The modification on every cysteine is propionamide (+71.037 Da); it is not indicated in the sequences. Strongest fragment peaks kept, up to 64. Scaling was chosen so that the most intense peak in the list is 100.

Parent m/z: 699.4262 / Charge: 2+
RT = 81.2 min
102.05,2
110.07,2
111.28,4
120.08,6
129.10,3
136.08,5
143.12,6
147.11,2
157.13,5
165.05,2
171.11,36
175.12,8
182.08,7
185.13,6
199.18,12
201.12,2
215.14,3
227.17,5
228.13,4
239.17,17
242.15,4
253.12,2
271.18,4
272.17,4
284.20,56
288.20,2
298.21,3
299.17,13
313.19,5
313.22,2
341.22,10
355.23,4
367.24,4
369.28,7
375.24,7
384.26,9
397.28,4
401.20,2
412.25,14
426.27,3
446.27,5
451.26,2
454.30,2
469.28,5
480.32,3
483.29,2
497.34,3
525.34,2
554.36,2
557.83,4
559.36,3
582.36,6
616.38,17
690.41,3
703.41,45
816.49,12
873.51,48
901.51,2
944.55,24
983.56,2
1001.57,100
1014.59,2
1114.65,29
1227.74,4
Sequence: VAIIGAGISGLASIR
Probability correct: 99%
Alternatives: -
Mods: none
Molecular formula: C62H112N18O18
Monoisotopic mass: 1396.8402 Da
Precursor mass error: -1.7 ppm
Share of listed intensity explained: 79%
Protein match: Flavin-containing monooxygenase 3 (FMO3, Q8HYJ9)
Protein positions: 5-19
Species: Bos taurus
Annotated peaks: a2 (143.12) | internal AI-CO (157.13) | b2 (171.11) | y1 (175.12) | internal AI (185.13) | internal II-CO (199.18) | internal IS (201.12) | internal II (227.17) | internal IGA (242.15) | y2-NH3 (271.18) | b3 (284.20) | y2 (288.20) | internal AII (298.21) | internal IGAG (299.17) | internal AIIG (355.23) | a4 (369.28) | y3 (375.24) | b4 (397.28) | y4 (446.27) | b5 (454.30) | a6 (497.34) | b6 (525.34) | a7 (554.36) | y12^2 (557.83) | y5 (559.36) | b7 (582.36) | y6 (616.38) | parent-H2O^2 (690.41) | y7 (703.41) | y8 (816.49) | y9 (873.51) | y10 (944.55) | y11-H2O (983.56) | y11 (1001.57) | y12 (1114.65) | y13 (1227.74)

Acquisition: Sample: Bos taurus. Recorded for this sample: strain: German Holstein; material: kidney cortex and medulla; medium: total mixed ration, 15% crude protein. The digesting enzyme was trypsin. What were the spectra measured on? Q Exactive HF.